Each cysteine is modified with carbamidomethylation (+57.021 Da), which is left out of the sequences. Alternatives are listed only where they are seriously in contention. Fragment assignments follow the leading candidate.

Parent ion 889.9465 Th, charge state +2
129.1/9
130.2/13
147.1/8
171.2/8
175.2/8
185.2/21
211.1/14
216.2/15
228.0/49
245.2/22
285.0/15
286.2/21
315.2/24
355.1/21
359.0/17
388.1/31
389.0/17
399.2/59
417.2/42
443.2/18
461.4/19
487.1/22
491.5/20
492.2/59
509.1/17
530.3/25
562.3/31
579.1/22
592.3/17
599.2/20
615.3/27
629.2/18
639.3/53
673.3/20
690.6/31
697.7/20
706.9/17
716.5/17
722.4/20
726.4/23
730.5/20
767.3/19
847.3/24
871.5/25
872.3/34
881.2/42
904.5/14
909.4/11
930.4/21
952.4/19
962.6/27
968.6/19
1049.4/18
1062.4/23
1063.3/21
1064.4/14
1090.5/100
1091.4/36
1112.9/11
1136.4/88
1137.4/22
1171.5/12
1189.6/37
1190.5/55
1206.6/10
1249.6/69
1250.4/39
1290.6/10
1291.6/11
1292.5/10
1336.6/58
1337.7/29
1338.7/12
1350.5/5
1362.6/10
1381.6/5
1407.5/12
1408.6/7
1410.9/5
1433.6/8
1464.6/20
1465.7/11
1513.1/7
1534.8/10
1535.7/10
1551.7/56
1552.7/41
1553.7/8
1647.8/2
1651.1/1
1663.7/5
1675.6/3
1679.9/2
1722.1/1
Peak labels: 147.1 -> y1 | 562.3 -> y5 | 847.3 -> y8 | 962.6 -> y9 | 1049.4 -> y10 | 1136.4 -> y11 | 1249.6 -> y12 | 1362.6 -> y13 | 1433.6 -> y14 | 1534.8 -> y15 | 1647.8 -> y16 | 245.2 -> b2 | 417.2 -> b4 | 530.3 -> b5 | 730.5 -> b7 | 129.1 -> y1-H2O | 130.2 -> y1-NH3 | 315.2 -> y3-NH3 | 443.2 -> y4-H2O | 399.2 -> b4-H2O | 615.3 -> a6 | 904.5 -> a9 | 881.2 -> precursor-H2O++ | 1137.4 -> y11 isotope | 1250.4 -> y12 isotope | 1535.7 -> y15 isotope
Peptide: MLTAILSSDGDLTEQGK
Reliability: very high, 99%
Molecular formula: C74H127N19O29S; Calculated mass: 1777.8768 Da; Share of listed intensity explained: 32%; Cleavages seen: 11 of 16; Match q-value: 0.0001; Organism: Danio rerio; Precursor neutral mass: 1777.878 Da; Residues the ladder does not order: G10-L12, T13-G16

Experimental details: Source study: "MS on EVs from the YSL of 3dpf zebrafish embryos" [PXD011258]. In terms of species, the sample is from Danio rerio. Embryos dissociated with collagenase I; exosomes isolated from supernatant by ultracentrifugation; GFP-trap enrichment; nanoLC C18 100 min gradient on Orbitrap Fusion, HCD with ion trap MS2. Sample conditions: material: extracellular vesicles. enzyme=trypsin. Acquisition details: instrument LTQ Orbitrap, fragmentation HCD. Fragment tolerance: 0.5 m/z.